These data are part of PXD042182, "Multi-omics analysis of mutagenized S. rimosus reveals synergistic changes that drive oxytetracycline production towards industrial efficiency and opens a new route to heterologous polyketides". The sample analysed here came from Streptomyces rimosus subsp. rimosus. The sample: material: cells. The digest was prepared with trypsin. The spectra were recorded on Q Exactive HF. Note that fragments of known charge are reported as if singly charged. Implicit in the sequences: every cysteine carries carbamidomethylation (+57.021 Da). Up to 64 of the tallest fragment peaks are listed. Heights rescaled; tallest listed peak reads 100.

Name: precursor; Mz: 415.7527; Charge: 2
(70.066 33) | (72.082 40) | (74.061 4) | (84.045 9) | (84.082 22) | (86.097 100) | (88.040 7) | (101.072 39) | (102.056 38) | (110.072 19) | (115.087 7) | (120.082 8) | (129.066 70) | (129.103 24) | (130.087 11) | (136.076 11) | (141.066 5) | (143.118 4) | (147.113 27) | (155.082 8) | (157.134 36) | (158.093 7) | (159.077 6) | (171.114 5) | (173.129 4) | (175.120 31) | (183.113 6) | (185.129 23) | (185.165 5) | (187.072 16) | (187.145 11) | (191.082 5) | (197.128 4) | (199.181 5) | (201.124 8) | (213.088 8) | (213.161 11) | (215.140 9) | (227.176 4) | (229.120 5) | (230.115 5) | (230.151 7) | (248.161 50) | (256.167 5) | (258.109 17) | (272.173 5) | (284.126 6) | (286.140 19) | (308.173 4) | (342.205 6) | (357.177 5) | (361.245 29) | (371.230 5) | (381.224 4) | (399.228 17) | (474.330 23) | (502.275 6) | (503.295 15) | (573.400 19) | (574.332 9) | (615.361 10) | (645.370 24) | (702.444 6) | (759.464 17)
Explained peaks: 147.11 (y1 +K), 248.16 (y2 +T), 361.25 (y3 +I), 474.33 (y4 +I), 573.40 (y5 +V), 702.44 (y6 +E), 759.46 (y7 +G), 129.07 (b2 +AG), 258.11 (b3 +E), 357.18 (b4 +V), 129.10 (y1-H2O), 130.09 (y1-NH3), 230.15 (y2-H2O), 371.23 (y7-H2O++), 101.07 (a2), 230.12 (a3), 159.08 (GE-CO internal), 185.17 (VI-CO internal), 187.07 (GE internal), 187.15 (IT-CO internal), 197.13 (IT-H2O internal), 199.18 (II-CO internal), 201.12 (EV-CO internal), 213.16 (VI internal), 215.14 (IT internal), 227.18 (II internal), 229.12 (EV internal), 286.14 (GEV internal), 342.21 (EVI internal), 399.23 (GEVI internal), 72.08 (V immonium), 74.06 (T immonium), 84.05 (E-H2O immonium), 84.08 (K-NH3 immonium), 86.10 (L/I immonium), 102.06 (E immonium)
Suggested sequence: AGEVIITK
Confidence: 99%
PTMs: none
Mass error: -0.1 ppm
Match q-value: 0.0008
Species: Streptomyces rimosus
Order not shown by the fragments: none